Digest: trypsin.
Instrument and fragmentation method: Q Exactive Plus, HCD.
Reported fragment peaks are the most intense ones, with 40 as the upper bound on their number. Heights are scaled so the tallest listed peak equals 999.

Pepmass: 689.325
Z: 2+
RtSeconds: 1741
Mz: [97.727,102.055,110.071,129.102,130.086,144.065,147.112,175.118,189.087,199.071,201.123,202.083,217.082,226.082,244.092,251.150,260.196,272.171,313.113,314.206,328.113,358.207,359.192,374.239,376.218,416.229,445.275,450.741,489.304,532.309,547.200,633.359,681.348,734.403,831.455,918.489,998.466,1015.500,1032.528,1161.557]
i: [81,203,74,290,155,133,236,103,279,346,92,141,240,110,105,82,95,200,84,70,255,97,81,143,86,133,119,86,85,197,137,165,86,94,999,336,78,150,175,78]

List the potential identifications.
DTENSPTTSANLK (prob. 0.99)

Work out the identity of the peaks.
imm(E) (102.06), y1-18 (129.10), y1-17 (130.09), y1 (147.11), a2 (189.09), b2-18 (199.07), int NS (202.08), b2 (217.08), int EN-18 (226.08), int EN (244.09), y2 (260.20), b3-18 (328.11), y7-17^2 (359.19), y3 (374.24), y8^2 (416.23), y4 (445.28), y9-18^2 (450.74), y5 (532.31), b5 (547.20), y6 (633.36), y7 (734.40), y8 (831.46), y9 (918.49), y10-17 (1015.50), y10 (1032.53)

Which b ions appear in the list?
b2 and b5.